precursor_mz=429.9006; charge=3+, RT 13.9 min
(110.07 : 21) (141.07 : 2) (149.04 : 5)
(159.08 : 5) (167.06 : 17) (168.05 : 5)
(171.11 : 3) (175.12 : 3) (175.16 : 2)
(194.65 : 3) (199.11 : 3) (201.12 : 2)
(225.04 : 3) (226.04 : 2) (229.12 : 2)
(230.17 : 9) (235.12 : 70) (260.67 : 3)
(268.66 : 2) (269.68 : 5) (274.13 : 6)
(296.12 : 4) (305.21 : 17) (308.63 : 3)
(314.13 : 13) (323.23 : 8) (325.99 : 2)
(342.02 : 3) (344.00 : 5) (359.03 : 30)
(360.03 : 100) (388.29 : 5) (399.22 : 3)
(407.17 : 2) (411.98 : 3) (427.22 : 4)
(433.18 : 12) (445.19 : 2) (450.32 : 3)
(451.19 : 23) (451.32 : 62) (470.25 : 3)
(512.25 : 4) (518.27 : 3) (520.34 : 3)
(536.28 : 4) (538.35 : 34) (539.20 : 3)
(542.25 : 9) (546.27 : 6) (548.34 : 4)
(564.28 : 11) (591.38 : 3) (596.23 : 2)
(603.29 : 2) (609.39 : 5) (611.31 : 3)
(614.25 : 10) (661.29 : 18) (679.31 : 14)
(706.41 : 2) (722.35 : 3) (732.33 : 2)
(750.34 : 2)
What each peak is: imm. H = 110.07; int(AS-H2O) = 141.07; int(AS) = 159.08; int(PT-CO) = 171.11; int(PT) = 199.11; int(DL-CO) = 201.12; int(DL) = 229.12; b2 = 235.12; y2-H2O++ = 260.67; y2++ = 269.68; int(PTD-H2O) = 296.12; intact tag = 305.21; int(PTD) = 314.13; int(PTDL) = 427.22; b4-H2O = 433.18; int(TDLD) = 445.19; b4 = 451.19; y1 = 451.32; y2-H2O = 520.34; a5 = 536.28; y2 = 538.35; int(PTDLD) = 542.25; b5-H2O = 546.27; b5 = 564.28; y3-H2O = 591.38; y3 = 609.39; b6-H2O = 661.29; b6 = 679.31; y4-H2O = 706.41; a7 = 722.35; b7-H2O = 732.33; b7 = 750.34
Possible identities:
1) HPTDLDASK(+304.21)	firm, 99%
Calculated monoisotopic mass: 1286.6791 Da; Share of listed intensity explained: 59%; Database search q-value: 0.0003; Order taken from the database: H1-P2, T3-D4

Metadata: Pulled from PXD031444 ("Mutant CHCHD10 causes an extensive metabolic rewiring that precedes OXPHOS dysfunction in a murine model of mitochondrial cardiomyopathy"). organism=Mus musculus. The sample: material: heart. The proteins had been digested by trypsin. Instrument: Orbitrap Fusion Lumos; fragmentation: HCD.